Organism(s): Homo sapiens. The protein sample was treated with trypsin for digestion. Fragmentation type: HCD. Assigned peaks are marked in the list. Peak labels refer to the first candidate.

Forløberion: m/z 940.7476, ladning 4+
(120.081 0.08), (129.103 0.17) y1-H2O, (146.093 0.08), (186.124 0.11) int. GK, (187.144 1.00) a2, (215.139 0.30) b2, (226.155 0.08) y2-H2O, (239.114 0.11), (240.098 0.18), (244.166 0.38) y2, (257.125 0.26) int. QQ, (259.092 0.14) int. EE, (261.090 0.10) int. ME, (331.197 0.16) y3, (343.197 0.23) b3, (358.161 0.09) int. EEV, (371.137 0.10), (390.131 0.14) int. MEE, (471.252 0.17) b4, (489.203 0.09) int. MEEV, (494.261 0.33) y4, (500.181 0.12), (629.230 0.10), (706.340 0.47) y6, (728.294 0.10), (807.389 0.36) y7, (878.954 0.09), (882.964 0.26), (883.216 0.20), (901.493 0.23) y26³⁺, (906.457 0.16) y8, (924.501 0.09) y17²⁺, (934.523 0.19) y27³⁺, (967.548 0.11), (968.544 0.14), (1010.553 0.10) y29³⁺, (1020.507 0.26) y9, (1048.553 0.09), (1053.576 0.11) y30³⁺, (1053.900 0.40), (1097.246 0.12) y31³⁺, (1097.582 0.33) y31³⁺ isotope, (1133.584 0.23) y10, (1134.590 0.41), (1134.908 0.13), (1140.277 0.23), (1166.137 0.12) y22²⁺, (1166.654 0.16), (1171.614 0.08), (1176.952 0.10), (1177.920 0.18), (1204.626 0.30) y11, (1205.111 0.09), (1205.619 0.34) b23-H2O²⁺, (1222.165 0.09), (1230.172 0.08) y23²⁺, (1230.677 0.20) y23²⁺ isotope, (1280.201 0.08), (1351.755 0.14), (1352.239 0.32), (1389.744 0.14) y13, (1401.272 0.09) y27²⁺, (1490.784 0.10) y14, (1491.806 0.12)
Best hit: TLQQMEEVVGSVQGKAQVLMLTGKALNVTPDYSPK (prob. 0.99)
Chemical formula: C164H275N43O53S2
Calculated mass: 3758.9587 Da
Error: +0.7 ppm
Protein: Tetratricopeptide repeat protein 5 (TTC5, Q8N0Z6)
Precursor neutral mass: 3758.961 Da
Stretches of unproven order: T1-L2, E7-V8, G10-V12, G14-V18, L19-L21, G23-K24, P30-D31, P34-K35